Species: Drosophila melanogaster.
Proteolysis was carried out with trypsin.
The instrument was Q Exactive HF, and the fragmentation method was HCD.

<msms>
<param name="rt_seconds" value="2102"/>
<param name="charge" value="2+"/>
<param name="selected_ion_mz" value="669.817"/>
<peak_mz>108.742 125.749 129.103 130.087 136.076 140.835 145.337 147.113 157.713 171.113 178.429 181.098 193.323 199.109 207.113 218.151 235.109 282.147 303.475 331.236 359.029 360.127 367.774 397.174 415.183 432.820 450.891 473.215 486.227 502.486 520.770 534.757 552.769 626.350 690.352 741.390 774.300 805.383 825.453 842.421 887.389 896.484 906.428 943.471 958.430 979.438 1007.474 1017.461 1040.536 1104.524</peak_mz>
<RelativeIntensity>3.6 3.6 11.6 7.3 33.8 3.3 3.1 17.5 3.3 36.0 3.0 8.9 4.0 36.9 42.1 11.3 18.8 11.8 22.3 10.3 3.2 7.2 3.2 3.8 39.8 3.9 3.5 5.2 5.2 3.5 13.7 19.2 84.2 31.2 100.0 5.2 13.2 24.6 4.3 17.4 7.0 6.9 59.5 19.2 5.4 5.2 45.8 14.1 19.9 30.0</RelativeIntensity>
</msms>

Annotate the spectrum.
147.113: y(1) +K
218.151: y(2) +A
331.236: y(3) +I
690.352: y(6) +PM(ox)D
805.383: y(7) +D
906.428: y(8) +T
1007.474: y(9) +T
1104.524: y(10) +P
552.769: y(10)^2+
235.109: b(2) +YA
129.103: y(1)-H2O
130.087: y(1)-NH3
626.350: y(6)-CH4SO
943.471: y(9)-CH4SO
1040.536: y(10)-CH4SO
520.770: y(10)-CH4SO^2+
207.113: a(2)
171.113: int PT-CO
181.098: int PT-H2O
199.109: int PT
360.127: int DPM(ox)
415.183: int PTTD
136.076: immonium Y

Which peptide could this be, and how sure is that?
YAPTTDPM(ox)DIAK
How sure: 99%